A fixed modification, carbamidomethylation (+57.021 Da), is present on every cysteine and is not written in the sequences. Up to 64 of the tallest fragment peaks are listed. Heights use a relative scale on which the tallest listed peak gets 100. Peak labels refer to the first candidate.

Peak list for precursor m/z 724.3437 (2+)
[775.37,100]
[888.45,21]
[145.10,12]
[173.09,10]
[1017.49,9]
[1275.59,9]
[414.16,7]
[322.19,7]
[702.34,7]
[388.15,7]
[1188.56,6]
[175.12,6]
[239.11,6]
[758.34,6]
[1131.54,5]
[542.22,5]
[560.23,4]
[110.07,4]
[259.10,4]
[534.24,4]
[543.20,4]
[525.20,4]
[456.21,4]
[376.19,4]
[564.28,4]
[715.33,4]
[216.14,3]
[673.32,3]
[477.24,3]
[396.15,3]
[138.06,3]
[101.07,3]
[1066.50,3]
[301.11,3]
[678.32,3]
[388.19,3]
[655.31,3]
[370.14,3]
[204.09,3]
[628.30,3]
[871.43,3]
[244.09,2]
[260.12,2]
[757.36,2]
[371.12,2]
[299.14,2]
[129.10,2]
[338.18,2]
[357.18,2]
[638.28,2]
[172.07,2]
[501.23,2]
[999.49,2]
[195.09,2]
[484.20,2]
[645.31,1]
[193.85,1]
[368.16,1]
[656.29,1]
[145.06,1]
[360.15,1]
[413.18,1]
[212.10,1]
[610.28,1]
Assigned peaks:
ion	m/z
y1	175.12
y3	376.19
y4	477.24
y5	564.28
y6	678.32
y7	775.37
y7^2	388.19
y8	888.45
y9	1017.49
y10	1131.54
y11	1188.56
y12	1275.59
b2	173.09
b3	260.12
b6	560.23
b7	673.32
y7-H2O	757.36
y7-NH3	758.34
y8-NH3	871.43
y9-H2O	999.49
b4-H2O	299.14
b5-H2O	413.18
b5-NH3	414.16
b6-H2O	542.22
b6-NH3	543.20
b7-H2O	655.31
b7-NH3	656.29
a2	145.10
parent-H2O^2	715.33
internal SG	145.06
internal GN	172.07
internal PN	212.10
internal NE	244.09
internal SGN	259.10
internal GNE	301.11
internal NEL	357.18
internal SGNE	388.15
Peptide call: TASGNELPNSTSNR
Estimated confidence: firm
Precursor error: +2.0 ppm; Organism: Candidatus Nitrospira; Precursor neutral mass: 1446.673 Da; Residues whose order the peaks leave open: T1-A2, S12-N13

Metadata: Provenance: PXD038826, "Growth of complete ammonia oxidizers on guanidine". The origin of the sample is Candidatus Nitrospira inopinata. Digestion of the proteins employed trypsin. For these measurements the instrument was Q Exactive HF and fragmentation was done by HCD.